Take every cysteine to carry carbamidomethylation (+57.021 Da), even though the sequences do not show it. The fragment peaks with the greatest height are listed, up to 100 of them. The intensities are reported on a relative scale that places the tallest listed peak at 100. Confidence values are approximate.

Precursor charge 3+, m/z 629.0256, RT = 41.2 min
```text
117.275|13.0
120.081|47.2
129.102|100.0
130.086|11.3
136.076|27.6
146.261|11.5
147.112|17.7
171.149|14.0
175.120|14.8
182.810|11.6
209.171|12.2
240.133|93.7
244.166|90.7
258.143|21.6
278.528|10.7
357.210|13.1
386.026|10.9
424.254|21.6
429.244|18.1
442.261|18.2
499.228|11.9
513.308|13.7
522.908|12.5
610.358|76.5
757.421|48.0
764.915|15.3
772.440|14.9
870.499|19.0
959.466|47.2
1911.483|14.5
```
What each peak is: 129.102 [y1-18]; 240.133 [b3-18]; 244.166 [y2]; 610.358 [y6]; 757.421 [y7]; 120.081 [immonium F]; 258.143 [b3]; 424.254 [y4-18]; 870.499 [y8]; 442.261 [y4]; 429.244 [int KDGK]; 147.112 [y1]; 513.308 [y5]; 357.210 [b4]; 130.086 [y1-17]
Candidates:
- GTVVMKDGKVIFPAPTPK - almost certain
Formula: C87H145N21O23S | Mass error: +0.4 ppm | Share of listed intensity explained: 72% | Bonds covered: 9 of 17 | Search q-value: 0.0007 | Species: Homo sapiens | Measured neutral mass: 1884.055 Da

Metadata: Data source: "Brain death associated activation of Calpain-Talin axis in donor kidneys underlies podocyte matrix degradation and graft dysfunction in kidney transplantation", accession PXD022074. Species sampled: Homo sapiens. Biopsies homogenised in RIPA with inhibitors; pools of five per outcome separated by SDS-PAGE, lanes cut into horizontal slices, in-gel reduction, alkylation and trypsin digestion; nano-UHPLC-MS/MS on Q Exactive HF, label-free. The sample: run type: fraction series; material: kidney cortex biopsy, pooled; fraction: gel slice 07. Protein cleavage by trypsin. Run on Q Exactive HF.